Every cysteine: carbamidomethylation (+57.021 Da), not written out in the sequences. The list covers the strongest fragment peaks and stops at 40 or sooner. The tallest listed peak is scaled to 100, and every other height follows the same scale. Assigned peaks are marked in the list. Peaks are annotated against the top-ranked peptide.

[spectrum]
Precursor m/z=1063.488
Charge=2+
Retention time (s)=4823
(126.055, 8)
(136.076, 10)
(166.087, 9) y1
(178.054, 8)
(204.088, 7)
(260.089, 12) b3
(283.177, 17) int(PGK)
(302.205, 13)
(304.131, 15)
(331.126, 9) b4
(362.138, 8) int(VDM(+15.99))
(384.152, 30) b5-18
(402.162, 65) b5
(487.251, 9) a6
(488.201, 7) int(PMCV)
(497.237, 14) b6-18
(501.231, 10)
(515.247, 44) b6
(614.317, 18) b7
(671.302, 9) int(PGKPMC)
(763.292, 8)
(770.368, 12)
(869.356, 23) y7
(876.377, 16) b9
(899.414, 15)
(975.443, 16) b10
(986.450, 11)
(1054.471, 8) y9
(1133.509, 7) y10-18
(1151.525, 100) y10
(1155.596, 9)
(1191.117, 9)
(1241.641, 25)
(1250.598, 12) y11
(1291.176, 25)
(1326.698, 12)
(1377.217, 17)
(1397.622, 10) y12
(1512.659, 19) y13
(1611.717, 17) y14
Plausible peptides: {"SGDAAIVDM(+15.99)VPGKPMCVESF": 0.99}
PTMs: oxidation on M9
Elemental formula: C90H144N22O31S3
Calculated mass: 2124.9530 Da
Cleavages seen: 11 of 19
Neutral mass: 2124.961 Da
Cleavage: one end was not made by the enzyme
Order taken from the database: S1-D3, G12-K13, P14-S19

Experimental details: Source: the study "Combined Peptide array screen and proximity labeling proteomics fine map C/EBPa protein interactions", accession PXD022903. The sample was sourced from Homo sapiens. Sample conditions: strain: NB4; material: cells; extract: neutravidin pulldown of biotinylated proteins; method: BioID, label-free DDA, Q Exactive HF-X. Proteins were digested with trypsin. Note that fragmentation was by HCD.